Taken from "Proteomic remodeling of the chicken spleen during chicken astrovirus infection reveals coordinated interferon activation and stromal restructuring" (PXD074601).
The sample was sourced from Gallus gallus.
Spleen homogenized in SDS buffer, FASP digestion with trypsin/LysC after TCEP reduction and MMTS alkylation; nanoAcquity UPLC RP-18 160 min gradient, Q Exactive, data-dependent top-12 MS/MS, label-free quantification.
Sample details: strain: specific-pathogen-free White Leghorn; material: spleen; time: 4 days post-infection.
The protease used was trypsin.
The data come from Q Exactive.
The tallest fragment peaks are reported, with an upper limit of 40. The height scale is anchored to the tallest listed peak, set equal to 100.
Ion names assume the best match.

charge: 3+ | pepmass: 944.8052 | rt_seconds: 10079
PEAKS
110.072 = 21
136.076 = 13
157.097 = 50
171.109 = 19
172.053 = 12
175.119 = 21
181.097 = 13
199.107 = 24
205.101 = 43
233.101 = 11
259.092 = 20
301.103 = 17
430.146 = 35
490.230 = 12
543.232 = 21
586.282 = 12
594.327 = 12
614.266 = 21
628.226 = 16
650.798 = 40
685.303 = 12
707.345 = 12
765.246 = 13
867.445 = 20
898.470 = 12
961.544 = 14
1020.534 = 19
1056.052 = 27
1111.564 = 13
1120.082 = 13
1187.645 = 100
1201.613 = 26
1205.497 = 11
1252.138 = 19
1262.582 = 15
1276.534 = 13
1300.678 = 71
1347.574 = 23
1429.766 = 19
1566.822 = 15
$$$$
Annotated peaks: [(175.119, "y1+ +R"), (181.097, "y3++ +AD"), (961.544, "y9+"), (1187.645, "y11+ +PE"), (594.327, "y11++"), (1429.766, "y13+ +EL"), (1566.822, "y14+ +H"), (898.470, "y17++ +SAA"), (1020.534, "y19++ +ML"), (1056.052, "y20++ +A"), (1120.082, "y21++ +Q"), (1201.613, "y22++ +Y"), (1252.138, "y23++ +T"), (1300.678, "y24++ +P"), (867.445, "y24+++"), (1111.564, "y21-NH3++"), (205.101, "a2+"), (199.107, "internal-PT"), (490.230, "internal-PTYQ"), (110.072, "H immonium"), (136.076, "Y immonium")]
Assignment: TMPTYQAMLSAAHELPEGGLIFLADR
Reliability: secure
Mods: none; Intensity explained: 59%; Bonds covered: 13 of 25; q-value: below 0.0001; Order not fixed by the main ion series: T1-M2, M8-L9, S10-A12, E14-L15, P16-E17, G18-L23, A24-D25